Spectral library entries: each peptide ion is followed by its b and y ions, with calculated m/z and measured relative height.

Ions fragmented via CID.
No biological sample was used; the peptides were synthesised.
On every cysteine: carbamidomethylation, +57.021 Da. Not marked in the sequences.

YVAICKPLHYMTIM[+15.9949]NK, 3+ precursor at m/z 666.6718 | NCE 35
263.139 8 b2
334.176 7 b3
408.191 2 y3
447.260 1 b4
527.246 2 y8++
541.794 2 b9++
607.291 2 b5
623.326 3 b10++
632.315 5 y10++
696.362 6 y11++
753.363 2 y6
776.378 30 y12++
795.912 2 b13++
832.920 22 y13++
868.438 100 y14++
869.430 32 b14++
916.427 3 y7
917.972 4 y15++
926.451 6 b15++
1263.622 3 y10

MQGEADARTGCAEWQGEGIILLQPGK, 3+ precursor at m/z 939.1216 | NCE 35
301.187 25 y3
429.246 14 y4
430.190 4 b8++
446.170 2 b4
480.714 2 b9++
517.208 3 b5
542.330 15 y5
589.240 1 b11++
624.758 4 b12++
626.867 3 y12++
632.234 6 b6
655.414 27 y6
689.280 9 b13++
703.272 6 b7
719.906 6 y13++
768.498 45 y7
782.319 15 b14++
784.428 2 y14++
819.946 3 y15++
846.349 38 b15++
859.373 10 b8
874.859 16 b16++
881.582 10 y8
899.961 4 y16++
928.472 8 y17++
960.420 6 b9
967.891 11 b18++
978.996 3 y18++
1017.442 7 b10
1024.433 40 b19++
1057.047 4 y19++
1067.646 10 y10
1080.975 38 b20++
1092.565 23 y20++
1124.667 44 y11
1137.518 35 b21++
1150.079 12 y21++
1177.472 5 b11
1185.597 32 y22++
1194.060 68 b22++
1248.510 11 b12
1250.118 28 y23++
1252.726 15 y12
1258.089 100 b23++
1278.629 54 y24++
1306.615 2 b24++
1335.126 3 b25++
1342.658 2 y25++
1377.552 13 b13
1438.805 6 y13
1563.631 3 b14
1567.848 2 y14
1691.690 1 b15

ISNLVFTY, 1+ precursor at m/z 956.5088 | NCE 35
283.129 1 y2
315.166 17 b3
428.250 19 b4
430.197 3 y3
527.319 100 b5
529.266 8 y4
642.350 6 y5
674.387 74 b6
756.393 8 y6
775.435 89 b7
843.425 2 y7

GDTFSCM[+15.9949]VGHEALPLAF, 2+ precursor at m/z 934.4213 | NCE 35
447.260 38 y4
560.344 4 y5
711.295 4 b13++
760.424 11 y7
816.363 26 b15++
851.882 100 b16++
905.911 1 y16++
914.338 1 b8
954.504 2 y9
1308.498 8 b12
1421.582 89 b13
1447.671 1 y13

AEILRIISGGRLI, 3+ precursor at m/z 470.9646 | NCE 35
201.087 13 b2
229.658 2 y4++
245.186 2 y2
292.182 2 b5++
301.685 10 y6++
314.171 4 b3
348.724 7 b6++
358.227 16 y7++
405.266 34 b7++
414.769 26 y8++
427.255 9 b4
448.782 17 b8++
458.309 8 y4
492.819 6 y9++
515.330 12 y5
549.361 35 y10++
583.356 5 b5
602.362 49 y6
605.903 100 y11++
640.396 4 b12++
670.425 3 y12++
696.440 13 b6
715.446 5 y7
809.524 6 b7
828.530 2 y8

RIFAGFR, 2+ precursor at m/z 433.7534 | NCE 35
175.119 73 y1
225.627 33 y4++
244.653 1 b4++
270.192 8 b2
273.163 1 b5++
299.161 4 y5++
322.187 11 y2
346.698 1 b6++
355.703 4 y6++
379.209 11 y3
417.261 33 b3
450.246 20 y4
488.298 33 b4
545.319 72 b5
597.314 88 y5
692.388 99 b6
710.398 100 y6

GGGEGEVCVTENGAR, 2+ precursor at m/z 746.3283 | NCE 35
246.156 1 y2
301.114 4 b4
303.178 8 y3
358.136 2 b5
373.693 1 y7++
417.220 14 y4
453.709 2 y8++
487.178 10 b6
503.243 2 y9++
546.263 18 y5
586.247 28 b7
596.275 4 y11++
647.311 61 y6
660.796 5 y12++
689.307 11 y13++
717.818 2 y14++
845.346 30 b9
906.410 100 y8
946.393 11 b10
1005.478 47 y9
1075.436 13 b11
1134.521 6 y10
1189.479 5 b12
1191.542 15 y11
1246.500 2 b13
1317.538 4 b14